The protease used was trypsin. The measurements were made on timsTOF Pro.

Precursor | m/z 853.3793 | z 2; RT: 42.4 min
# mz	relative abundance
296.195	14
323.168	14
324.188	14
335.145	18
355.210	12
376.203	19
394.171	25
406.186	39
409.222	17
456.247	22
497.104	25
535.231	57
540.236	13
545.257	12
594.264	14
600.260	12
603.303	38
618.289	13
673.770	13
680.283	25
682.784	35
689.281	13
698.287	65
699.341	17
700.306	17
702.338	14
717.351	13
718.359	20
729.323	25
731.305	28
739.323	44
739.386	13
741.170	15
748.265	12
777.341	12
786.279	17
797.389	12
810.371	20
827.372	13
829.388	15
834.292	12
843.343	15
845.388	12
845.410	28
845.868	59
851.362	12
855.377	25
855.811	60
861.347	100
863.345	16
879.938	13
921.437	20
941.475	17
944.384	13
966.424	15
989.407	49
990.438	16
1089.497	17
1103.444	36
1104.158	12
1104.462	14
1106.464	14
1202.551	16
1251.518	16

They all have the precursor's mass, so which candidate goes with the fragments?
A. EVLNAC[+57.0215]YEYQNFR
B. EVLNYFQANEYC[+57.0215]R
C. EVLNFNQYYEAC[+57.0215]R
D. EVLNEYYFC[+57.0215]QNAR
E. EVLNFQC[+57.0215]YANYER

The answer is EVLNFNQYYEAC[+57.0215]R, option C. The number of matched b and y ions is 3 for A, 4 for B, 13 for C, 3 for D and 5 for E.

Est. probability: 99%
Peak assignments:
m/z 324.188: b3-H2O
m/z 335.145: y2
m/z 406.186: y3
m/z 456.247: b4
m/z 535.231: y4
m/z 603.303: b5
m/z 673.770: y10-H2O 2+
m/z 680.283: y5-H2O
m/z 682.784: y10 2+
m/z 698.287: y5
m/z 699.341: b6-H2O
m/z 717.351: b6
m/z 739.323: y11 2+
m/z 843.343: y6-H2O
m/z 845.410: b7
m/z 861.347: y6
m/z 989.407: y7
m/z 1103.444: y8